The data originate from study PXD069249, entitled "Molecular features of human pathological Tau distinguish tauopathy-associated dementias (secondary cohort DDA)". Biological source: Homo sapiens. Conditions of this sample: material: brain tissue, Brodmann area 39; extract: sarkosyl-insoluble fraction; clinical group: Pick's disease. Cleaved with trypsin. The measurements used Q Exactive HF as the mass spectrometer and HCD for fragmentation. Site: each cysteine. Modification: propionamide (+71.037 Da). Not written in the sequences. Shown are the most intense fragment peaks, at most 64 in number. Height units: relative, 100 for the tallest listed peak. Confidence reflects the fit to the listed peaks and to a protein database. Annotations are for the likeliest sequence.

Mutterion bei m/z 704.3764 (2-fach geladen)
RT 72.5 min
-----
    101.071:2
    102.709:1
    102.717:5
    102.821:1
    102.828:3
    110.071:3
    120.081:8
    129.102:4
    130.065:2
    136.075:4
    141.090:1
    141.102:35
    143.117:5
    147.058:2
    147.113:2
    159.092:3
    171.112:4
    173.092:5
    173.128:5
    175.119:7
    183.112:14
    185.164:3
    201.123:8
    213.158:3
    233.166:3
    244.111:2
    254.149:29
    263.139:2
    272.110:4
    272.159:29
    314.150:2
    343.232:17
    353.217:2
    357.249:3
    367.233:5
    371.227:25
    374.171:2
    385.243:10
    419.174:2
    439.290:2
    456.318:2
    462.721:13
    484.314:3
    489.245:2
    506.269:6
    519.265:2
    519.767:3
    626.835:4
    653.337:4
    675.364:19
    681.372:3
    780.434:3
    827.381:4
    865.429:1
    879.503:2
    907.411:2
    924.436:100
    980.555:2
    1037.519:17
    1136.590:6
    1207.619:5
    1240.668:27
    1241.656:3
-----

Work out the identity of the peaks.
ion	m/z
y7	924.436
b3	272.159
b3-H2O	254.149
b4	371.227
y8	1037.519
a4	343.232
b2-H2O	183.112
y7^2	462.721
internal TAVI	385.243
b2	201.123
immonium F	120.081
y1	175.119
y4	506.269
y9	1136.590
internal TA	173.092
y10	1207.619
a2	173.128
internal AV-CO	143.117
internal AV	171.112
immonium Y	136.075
y5	653.337
y6	827.381
internal VI	213.158
y8^2 M+1	519.767
b5	484.314
internal VI-CO	185.164
y4-NH3	489.245
y8^2	519.265
internal PCF	419.174
y7-NH3	907.411
b4-H2O	353.217
a5	456.318

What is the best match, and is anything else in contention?
VTAVIPCFPYAR (99%)

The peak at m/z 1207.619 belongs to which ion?
m/z 1207.619 = y10; the last 10 residues (AVIPCFPYAR), charge 1+.

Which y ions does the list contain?
y1, y4, y5, y6, y7, y8, y9 and y10.